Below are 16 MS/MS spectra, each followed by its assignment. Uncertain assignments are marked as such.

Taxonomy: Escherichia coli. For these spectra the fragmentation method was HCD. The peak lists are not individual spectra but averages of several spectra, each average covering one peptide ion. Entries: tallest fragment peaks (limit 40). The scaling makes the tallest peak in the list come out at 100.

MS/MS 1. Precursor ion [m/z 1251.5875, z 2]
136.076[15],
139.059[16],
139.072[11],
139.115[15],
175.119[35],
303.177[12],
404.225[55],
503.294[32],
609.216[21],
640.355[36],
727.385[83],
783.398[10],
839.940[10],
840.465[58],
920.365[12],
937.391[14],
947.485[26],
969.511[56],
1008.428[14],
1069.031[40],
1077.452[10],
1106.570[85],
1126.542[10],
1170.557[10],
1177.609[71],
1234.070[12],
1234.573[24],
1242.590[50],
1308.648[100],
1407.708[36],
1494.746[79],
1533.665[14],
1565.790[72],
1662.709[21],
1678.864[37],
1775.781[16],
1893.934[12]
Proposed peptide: YSDNESQLASVMAHEISHVTQR
Match confidence: 0.99
Modifications: none
Fragment ions: 175.119 [y1], 303.177 [y2], 404.225 [y3], 503.294 [y4], 640.355 [y5], 727.385 [y6], 840.465 [y7], 969.511 [y8], 1106.570 [y9], 1177.609 [y10], 1308.648 [y11], 1407.708 [y12], 1494.746 [y13], 1565.790 [y14], 783.398 [y14++], 1678.864 [y15], 839.940 [y15++], 947.485 [y17++], 1069.031 [y19++], 1126.542 [y20++], 609.216 [b5], 937.391 [b8], 1008.428 [b9], 1533.665 [b14], 1662.709 [b15], 1775.781 [b16], 920.365 [b8-NH3], 1077.452 [b10-H2O], 1242.590 [parent-H2O++], 136.076 [immonium Y]

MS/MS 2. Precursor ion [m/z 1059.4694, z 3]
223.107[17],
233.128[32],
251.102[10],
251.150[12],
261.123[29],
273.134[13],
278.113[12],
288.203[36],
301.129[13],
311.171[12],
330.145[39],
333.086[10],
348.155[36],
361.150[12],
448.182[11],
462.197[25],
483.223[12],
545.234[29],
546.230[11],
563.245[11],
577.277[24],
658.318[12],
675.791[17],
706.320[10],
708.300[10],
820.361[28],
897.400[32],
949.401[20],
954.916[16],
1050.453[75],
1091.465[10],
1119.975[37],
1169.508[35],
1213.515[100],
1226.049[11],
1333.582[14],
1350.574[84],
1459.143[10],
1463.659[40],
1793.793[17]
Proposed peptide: YPSYNTIVGSGEN(+0.98)GC(+57.02)ILHYTENEC(+57.02)ELR
Match confidence: 0.99
Modifications: deamidation on N13, carbamidomethylation on C15 and carbamidomethylation on C24
Fragment ions: 288.203 [y2], 577.277 [y4], 706.320 [y5], 820.361 [y6], 949.401 [y7], 1050.453 [y8], 1213.515 [y9], 1350.574 [y10], 675.791 [y10++], 1463.659 [y11], 1793.793 [y14], 897.400 [y14++], 954.916 [y15++], 1091.465 [y18++], 1119.975 [y19++], 1169.508 [y20++], 1226.049 [y21++], 261.123 [b2], 348.155 [b3], 330.145 [b3-H2O], 708.300 [b6-H2O], 233.128 [a2], 223.107 [int(SY-CO)], 251.102 [int(SY)], 251.150 [int(LH)], 273.134 [int(HY-CO)], 278.113 [int(YN)], 301.129 [int(HY)], 333.086 [int(N(+0.98)GC(+57.02))], 462.197 [int(PSYN)], 563.245 [int(PSYNT)]

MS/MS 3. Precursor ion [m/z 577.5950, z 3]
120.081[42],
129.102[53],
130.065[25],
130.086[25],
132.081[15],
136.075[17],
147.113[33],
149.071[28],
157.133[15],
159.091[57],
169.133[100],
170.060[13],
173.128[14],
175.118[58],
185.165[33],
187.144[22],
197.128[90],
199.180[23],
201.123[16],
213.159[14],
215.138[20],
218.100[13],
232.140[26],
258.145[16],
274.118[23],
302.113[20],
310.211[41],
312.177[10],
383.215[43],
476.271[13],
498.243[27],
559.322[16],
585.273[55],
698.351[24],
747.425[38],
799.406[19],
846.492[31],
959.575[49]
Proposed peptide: WMDWANQTLSN(+0.98)AHR
Match confidence: 0.99
Modifications: deamidation on N11
Fragment ions: 175.118 [y1], 312.177 [y2], 383.215 [y3], 498.243 [y4], 585.273 [y5], 698.351 [y6], 799.406 [y7], 159.091 [immonium W]

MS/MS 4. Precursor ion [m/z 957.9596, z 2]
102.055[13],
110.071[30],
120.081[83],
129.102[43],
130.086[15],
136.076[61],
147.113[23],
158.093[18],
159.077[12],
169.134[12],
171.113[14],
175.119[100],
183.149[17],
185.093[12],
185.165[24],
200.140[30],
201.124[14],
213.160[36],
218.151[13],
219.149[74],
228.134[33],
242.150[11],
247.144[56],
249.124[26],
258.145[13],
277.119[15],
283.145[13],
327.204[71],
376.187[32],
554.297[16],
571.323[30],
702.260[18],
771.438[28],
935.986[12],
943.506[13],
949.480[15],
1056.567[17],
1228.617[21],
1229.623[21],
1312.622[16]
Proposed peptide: FVEF(+0.98)YGDGLDSLPLADR
Match confidence: 0.90
Modifications: deamidation on F4
Fragment ions: 175.119 [y1], 571.323 [y5], 771.438 [y7], 1056.567 [y10], 1228.617 [y12], 247.144 [b2], 376.187 [b3], 158.093 [y1-NH3], 554.297 [y5-NH3], 219.149 [a2], 171.113 [int(GL)], 201.124 [int(SL)], 102.055 [immonium E], 120.081 [immonium F], 136.076 [immonium Y], 1229.623 [y12 isotope]

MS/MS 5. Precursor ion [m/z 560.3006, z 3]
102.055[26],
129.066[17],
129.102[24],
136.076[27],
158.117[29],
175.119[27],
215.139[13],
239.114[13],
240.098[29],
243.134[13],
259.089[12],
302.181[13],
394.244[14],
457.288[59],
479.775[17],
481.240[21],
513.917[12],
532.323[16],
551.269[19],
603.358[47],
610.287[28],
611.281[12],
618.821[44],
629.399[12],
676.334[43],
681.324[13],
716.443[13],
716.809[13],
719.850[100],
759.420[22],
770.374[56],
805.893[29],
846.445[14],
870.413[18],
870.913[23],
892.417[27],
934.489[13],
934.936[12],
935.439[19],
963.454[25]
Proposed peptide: YRLGETGDAIAKQTR
Match confidence: 0.90
Modifications: none
Fragment ions: 175.119 [y1], 532.323 [y4], 603.358 [y5], 302.181 [y5++], 716.443 [y6], 394.244 [y7++], 892.417 [b8], 963.454 [b9], 102.055 [immonium E], 136.076 [immonium Y]

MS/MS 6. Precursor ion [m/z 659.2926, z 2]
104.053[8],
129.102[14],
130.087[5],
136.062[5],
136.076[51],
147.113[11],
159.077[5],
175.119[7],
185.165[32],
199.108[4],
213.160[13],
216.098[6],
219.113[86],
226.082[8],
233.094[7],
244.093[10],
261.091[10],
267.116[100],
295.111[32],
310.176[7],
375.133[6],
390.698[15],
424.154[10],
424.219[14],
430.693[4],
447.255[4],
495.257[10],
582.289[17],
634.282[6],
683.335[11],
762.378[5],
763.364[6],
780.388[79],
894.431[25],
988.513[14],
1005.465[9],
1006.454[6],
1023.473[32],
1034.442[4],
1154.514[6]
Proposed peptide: YMENPTSANYK
Match confidence: 0.99
Modifications: none
Fragment ions: 147.113 [y1], 310.176 [y2], 424.219 [y3], 495.257 [y4], 582.289 [y5], 683.335 [y6], 780.388 [y7], 390.698 [y7++], 894.431 [y8], 1023.473 [y9], 1154.514 [y10], 295.111 [b2], 424.154 [b3], 129.102 [y1-H2O], 130.087 [y1-NH3], 762.378 [y7-H2O], 763.364 [y7-NH3], 1005.465 [y9-H2O], 1006.454 [y9-NH3], 267.116 [a2], 159.077 [int(SA)], 199.108 [int(PT)], 216.098 [int(EN-CO)], 226.082 [int(EN-H2O)], 233.094 [int(ME-CO)], 244.093 [int(EN)], 261.091 [int(ME)], 375.133 [int(MEN)], 634.282 [int(PTSANY)], 104.053 [immonium M], 136.076 [immonium Y]

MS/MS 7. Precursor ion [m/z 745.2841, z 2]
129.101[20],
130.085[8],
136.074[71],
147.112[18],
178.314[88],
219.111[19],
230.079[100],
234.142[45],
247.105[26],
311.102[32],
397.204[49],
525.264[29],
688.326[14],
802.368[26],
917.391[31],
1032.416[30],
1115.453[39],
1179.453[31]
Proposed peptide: YM(+15.99)M(+15.99)DN(+0.98)NYQYSK
Match confidence: 0.90
Alternatives: YM(+15.99)M(+15.99)DNN(+0.98)YQYSK (prob. 0.10)
The fragments leave the site open.
Modifications: oxidation on M2, oxidation on M3 and deamidation on N5
Fragment ions under the best match: 147.112 [y1], 234.142 [y2], 397.204 [y3], 525.264 [y4], 688.326 [y5], 802.368 [y6], 917.391 [y7], 1032.416 [y8], 1179.453 [y9], 311.102 [b2], 129.101 [y1-H2O], 130.085 [y1-NH3], 1115.453 [y9-CH4SO], 247.105 [b2-CH4SO], 230.079 [int(N(+0.98)N)], 136.074 [immonium Y]

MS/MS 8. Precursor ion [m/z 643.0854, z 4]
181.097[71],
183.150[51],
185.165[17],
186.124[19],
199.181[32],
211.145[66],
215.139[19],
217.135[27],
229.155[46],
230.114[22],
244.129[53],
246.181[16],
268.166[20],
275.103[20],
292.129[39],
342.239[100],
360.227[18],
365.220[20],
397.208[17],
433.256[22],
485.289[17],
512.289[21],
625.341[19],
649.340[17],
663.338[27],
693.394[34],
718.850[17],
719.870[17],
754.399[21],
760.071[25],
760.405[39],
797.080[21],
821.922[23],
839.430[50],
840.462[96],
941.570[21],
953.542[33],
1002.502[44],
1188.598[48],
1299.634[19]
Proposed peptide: YQQINLRDAYVDHLFGYINVK
Match confidence: 0.90
Modifications: none
Fragment ions: 246.181 [y2], 360.227 [y3], 693.394 [y6], 840.462 [y7], 953.542 [y8], 760.071 [y19+++], 292.129 [b2], 760.405 [b6], 229.155 [y2-NH3], 1188.598 [y10-NH3], 275.103 [b2-NH3]

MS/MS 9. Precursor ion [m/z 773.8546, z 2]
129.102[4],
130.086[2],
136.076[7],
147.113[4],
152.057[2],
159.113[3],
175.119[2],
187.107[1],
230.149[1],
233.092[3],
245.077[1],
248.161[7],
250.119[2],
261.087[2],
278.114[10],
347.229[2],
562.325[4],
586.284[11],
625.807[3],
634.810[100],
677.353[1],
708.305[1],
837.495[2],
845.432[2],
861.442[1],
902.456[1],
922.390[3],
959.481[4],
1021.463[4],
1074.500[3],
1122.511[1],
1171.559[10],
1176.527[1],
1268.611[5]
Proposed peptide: YN(+0.98)PPN(+0.98)GGPADTNVTK
Match confidence: 0.99
Modifications: deamidation on N2 and deamidation on N5
Fragment ions: 147.113 [y1], 248.161 [y2], 347.229 [y3], 562.325 [y5], 677.353 [y6], 845.432 [y8], 902.456 [y9], 959.481 [y10], 1074.500 [y11], 1171.559 [y12], 586.284 [y12++], 1268.611 [y13], 634.810 [y13++], 129.102 [y1-H2O], 130.086 [y1-NH3], 230.149 [y2-H2O], 625.807 [y13-H2O++], 261.087 [b2-H2O], 136.076 [immonium Y]

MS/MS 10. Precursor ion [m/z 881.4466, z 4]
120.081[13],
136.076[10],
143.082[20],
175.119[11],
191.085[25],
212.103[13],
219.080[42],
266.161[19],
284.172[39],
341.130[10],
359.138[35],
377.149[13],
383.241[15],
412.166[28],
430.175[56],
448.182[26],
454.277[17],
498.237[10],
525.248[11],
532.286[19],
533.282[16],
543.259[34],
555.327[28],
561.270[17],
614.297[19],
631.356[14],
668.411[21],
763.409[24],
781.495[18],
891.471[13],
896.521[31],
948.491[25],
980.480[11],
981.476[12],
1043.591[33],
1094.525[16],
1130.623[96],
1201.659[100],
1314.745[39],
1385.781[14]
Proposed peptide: WSGVPIIAAN(+0.98)MDTVGTFSMASALASFDILTAVHK
Match confidence: 0.90
Modifications: deamidation on N10
Fragment ions: 284.172 [y2], 383.241 [y3], 454.277 [y4], 555.327 [y5], 668.411 [y6], 781.495 [y7], 896.521 [y8], 1043.591 [y9], 1130.623 [y10], 1201.659 [y11], 1314.745 [y12], 1385.781 [y13], 266.161 [y2-H2O], 143.082 [int(AA)], 191.085 [int(SM-CO)], 219.080 [int(SM)], 377.149 [int(SMAS)], 120.081 [immonium F]

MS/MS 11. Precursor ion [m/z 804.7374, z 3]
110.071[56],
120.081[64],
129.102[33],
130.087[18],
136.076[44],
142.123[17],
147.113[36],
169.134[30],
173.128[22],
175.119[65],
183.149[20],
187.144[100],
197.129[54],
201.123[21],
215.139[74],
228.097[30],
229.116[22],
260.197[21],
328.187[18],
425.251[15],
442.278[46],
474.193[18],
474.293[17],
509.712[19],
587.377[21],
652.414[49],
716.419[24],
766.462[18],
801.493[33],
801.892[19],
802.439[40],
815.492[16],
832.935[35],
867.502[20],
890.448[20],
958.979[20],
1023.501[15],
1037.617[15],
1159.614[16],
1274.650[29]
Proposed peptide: ASSIEHDGQTMFAGLTNPLPVAR
Match confidence: 0.90
Modifications: none
Fragment ions: 175.119 [y1], 442.278 [y4], 652.414 [y6], 766.462 [y7], 867.502 [y8], 1037.617 [y10], 425.251 [y4-NH3], 228.097 [b3-H2O], 110.071 [immonium H], 120.081 [immonium F]

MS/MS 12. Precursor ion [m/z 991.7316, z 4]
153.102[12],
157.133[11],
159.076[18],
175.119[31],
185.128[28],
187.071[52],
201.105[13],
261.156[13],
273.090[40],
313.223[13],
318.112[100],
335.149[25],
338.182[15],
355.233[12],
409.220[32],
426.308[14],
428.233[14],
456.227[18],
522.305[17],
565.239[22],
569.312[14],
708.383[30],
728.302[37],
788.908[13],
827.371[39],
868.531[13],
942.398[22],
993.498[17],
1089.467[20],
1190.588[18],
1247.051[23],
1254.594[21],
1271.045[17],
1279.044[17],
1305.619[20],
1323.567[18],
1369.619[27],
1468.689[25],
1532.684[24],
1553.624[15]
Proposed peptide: VVQEGFPTYGGLEGGAMERLAVGLYDGM(+15.99)NLDWLAYR
Match confidence: 0.90
Modifications: oxidation on M28
Fragment ions: 175.119 [y1], 338.182 [y2], 409.220 [y3], 522.305 [y4], 708.383 [y5], 1254.594 [y10], 1369.619 [y11], 1532.684 [y12], 993.498 [y17++], 1190.588 [y10-CH4SO], 1305.619 [y11-CH4SO], 1468.689 [y12-CH4SO]

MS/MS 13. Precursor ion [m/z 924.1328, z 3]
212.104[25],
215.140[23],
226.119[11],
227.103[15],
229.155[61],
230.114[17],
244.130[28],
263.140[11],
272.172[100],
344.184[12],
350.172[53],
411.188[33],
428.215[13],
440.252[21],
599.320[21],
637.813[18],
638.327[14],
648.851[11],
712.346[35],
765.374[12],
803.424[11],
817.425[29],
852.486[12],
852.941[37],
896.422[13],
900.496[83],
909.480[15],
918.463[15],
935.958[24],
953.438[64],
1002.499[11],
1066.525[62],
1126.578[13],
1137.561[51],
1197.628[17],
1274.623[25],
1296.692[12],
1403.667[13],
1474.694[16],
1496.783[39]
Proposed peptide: VVRVPAYDPEAVAEHAIGMMMTLNR
Match confidence: 0.90
Modifications: none
Fragment ions: 765.374 [y6], 896.422 [y7], 953.438 [y8], 1066.525 [y9], 1137.561 [y10], 1274.623 [y11], 637.813 [y11++], 1403.667 [y12], 1474.694 [y13], 935.958 [y17++], 900.496 [b8], 1126.578 [b10], 1197.628 [b11], 599.320 [b11++], 1296.692 [b12], 648.851 [b12++], 1496.783 [b14], 817.425 [b15++], 852.941 [b16++], 909.480 [b17++], 918.463 [parent-NH3+++], 215.140 [int(TL)], 227.103 [int(PE)]

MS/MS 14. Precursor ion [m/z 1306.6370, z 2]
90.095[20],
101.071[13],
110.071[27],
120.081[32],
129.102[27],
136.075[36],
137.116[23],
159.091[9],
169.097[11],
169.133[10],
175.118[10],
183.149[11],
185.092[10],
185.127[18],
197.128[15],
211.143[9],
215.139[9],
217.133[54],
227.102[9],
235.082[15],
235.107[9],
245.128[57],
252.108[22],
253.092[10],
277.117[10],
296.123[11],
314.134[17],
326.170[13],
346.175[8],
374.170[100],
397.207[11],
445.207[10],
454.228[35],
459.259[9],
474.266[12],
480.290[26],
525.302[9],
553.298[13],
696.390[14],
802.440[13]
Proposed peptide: YAPFEIPSEIYAQWDAKEAGQAK
Match confidence: 0.60
Alternatives: other (prob. 0.40)
Fragment ions: 474.266 [y5], 802.440 [y8], 235.107 [b2], 129.102 [y1-H2O], 101.071 [immonium Q], 120.081 [immonium F], 136.075 [immonium Y], 159.091 [immonium W]

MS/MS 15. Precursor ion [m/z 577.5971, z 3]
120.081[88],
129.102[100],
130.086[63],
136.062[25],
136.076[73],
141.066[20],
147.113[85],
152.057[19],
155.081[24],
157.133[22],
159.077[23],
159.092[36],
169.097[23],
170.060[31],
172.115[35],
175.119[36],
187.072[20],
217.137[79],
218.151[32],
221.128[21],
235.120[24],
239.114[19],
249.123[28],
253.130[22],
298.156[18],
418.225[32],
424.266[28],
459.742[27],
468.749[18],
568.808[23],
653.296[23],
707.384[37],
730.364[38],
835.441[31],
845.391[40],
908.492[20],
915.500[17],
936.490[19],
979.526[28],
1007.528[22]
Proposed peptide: WKDEYLDQGNQTHP
Match confidence: 0.60
Alternatives: other (prob. 0.40)
Fragment ions: 253.130 [y2], 653.296 [y6], 235.120 [y2-H2O], 298.156 [b2-NH3], 136.076 [immonium Y], 159.092 [immonium W]

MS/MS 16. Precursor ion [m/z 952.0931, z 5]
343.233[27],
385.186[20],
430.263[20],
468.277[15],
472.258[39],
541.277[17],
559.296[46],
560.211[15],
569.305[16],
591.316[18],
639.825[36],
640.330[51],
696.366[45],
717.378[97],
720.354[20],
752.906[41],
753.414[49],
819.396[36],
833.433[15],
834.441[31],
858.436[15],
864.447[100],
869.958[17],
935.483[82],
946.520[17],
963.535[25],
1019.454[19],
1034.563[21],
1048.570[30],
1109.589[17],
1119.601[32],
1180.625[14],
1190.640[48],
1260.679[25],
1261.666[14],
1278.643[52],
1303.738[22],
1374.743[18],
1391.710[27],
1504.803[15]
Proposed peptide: VVLC(+57.02)SPPPIADEILYAAQLC(+57.02)GVQDVFNVGGAQAIAALAFGTESVPK
Match confidence: 0.90
Modifications: carbamidomethylation on C4 and carbamidomethylation on C20
Fragment ions: 343.233 [y3], 430.263 [y4], 717.378 [y7], 864.447 [y8], 935.483 [y9], 1048.570 [y10], 1119.601 [y11], 1190.640 [y12], 1303.738 [y13], 1374.743 [y14], 472.258 [b4], 559.296 [b5], 963.535 [b9], 1034.563 [b10], 1278.643 [b12], 1391.710 [b13], 1504.803 [b14], 541.277 [b5-H2O], 591.316 [int(PPPIAD)]